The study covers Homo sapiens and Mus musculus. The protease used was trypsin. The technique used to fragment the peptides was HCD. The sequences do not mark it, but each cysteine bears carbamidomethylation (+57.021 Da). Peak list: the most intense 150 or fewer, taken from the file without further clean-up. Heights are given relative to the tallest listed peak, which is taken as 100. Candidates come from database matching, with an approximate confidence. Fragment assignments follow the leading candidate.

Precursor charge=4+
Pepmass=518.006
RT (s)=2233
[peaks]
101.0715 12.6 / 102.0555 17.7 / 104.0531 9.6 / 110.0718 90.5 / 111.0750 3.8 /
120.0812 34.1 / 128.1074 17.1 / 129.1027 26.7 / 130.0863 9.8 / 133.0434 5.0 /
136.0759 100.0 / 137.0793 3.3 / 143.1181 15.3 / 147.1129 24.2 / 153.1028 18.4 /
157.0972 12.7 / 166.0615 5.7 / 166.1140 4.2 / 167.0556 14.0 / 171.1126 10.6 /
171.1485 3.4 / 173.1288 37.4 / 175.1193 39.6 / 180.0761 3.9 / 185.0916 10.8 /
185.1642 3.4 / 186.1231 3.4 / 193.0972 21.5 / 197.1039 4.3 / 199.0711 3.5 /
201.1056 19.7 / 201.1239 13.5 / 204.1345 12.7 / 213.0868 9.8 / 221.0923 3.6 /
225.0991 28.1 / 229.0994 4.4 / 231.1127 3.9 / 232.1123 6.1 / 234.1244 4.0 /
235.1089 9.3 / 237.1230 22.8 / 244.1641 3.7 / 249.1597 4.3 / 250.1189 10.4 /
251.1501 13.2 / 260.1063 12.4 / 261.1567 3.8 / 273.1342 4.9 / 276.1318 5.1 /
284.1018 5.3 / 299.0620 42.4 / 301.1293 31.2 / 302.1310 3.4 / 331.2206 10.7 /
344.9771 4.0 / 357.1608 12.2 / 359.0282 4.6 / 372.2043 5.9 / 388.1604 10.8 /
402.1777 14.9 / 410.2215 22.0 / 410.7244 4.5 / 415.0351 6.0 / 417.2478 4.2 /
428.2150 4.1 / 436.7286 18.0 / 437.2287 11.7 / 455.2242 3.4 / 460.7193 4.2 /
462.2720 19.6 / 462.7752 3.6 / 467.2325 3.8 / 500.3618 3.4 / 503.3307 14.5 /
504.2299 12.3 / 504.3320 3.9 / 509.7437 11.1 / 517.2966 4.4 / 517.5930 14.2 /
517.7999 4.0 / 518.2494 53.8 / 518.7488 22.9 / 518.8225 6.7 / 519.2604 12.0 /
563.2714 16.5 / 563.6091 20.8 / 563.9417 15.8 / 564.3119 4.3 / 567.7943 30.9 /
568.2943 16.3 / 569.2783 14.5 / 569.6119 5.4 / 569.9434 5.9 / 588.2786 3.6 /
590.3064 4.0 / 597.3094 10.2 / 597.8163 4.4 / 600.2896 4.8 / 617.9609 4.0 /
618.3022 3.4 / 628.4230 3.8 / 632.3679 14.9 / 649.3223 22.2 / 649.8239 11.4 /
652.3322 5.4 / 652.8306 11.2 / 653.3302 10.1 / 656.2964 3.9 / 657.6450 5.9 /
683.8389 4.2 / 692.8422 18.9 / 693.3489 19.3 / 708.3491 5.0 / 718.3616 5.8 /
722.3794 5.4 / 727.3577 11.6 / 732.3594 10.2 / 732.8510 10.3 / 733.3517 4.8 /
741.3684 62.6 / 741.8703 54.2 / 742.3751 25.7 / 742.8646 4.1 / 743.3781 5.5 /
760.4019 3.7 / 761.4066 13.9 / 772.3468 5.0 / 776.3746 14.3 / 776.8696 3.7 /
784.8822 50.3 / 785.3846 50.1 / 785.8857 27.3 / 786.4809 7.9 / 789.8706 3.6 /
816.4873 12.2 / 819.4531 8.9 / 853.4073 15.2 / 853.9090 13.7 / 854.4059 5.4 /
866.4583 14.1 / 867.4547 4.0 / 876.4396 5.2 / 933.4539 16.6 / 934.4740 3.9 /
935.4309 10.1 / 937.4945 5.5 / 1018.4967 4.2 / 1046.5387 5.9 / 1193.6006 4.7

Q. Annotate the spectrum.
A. {"175.1193": "y1", "331.2206": "y2", "166.1140": "y2++", "436.7286": "y6++", "567.7943": "y8++", "649.3223": "y9++", "692.8422": "y10++", "741.3684": "y11++", "784.8822": "y12++", "853.4073": "y13++", "569.2783": "y13+++", "201.1239": "b2", "588.2786": "b5", "935.4309": "b8", "590.3064": "y4-NH3", "718.3616": "y5-NH3", "428.2150": "y6-NH3++", "509.7437": "y7-NH3++", "683.8389": "y10-H2O++", "732.3594": "y11-H2O++", "732.8510": "y11-NH3++", "776.3746": "y12-NH3++", "173.1288": "a2", "157.0972": "internal SP-CO", "185.0916": "internal SP", "197.1039": "internal HS-CO", "225.0991": "internal HS", "273.1342": "internal YH-CO", "301.1293": "internal YH", "388.1604": "internal YHS", "402.1777": "internal TYH", "101.0715": "imm(Q)", "102.0555": "imm(E)", "110.0718": "imm(H)", "120.0812": "imm(F)", "136.0759": "imm(Y)", "111.0750": "imm(H) 13C", "137.0793": "imm(Y) 13C", "302.1310": "internal YH 13C", "437.2287": "y6++ 13C", "568.2943": "y8++ 13C", "569.6119": "y13+++ 13C", "569.9434": "y13+++ 13C2", "649.8239": "y9++ 13C", "693.3489": "y10++ 13C", "733.3517": "y11-NH3++ 13C", "741.8703": "y11++ 13C", "742.3751": "y11++ 13C2", "776.8696": "y12-NH3++ 13C", "785.3846": "y12++ 13C", "785.8857": "y12++ 13C2", "853.9090": "y13++ 13C", "854.4059": "y13++ 13C2"}

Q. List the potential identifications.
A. VTYHSPSYVYHQFERR
Match confidence: 99%

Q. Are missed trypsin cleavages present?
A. n = 1; after R15.

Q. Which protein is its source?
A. Envelope glycoprotein (env, Q60589, Mus musculus), residues 450 to 465 (other genes whose proteins hold it: 7).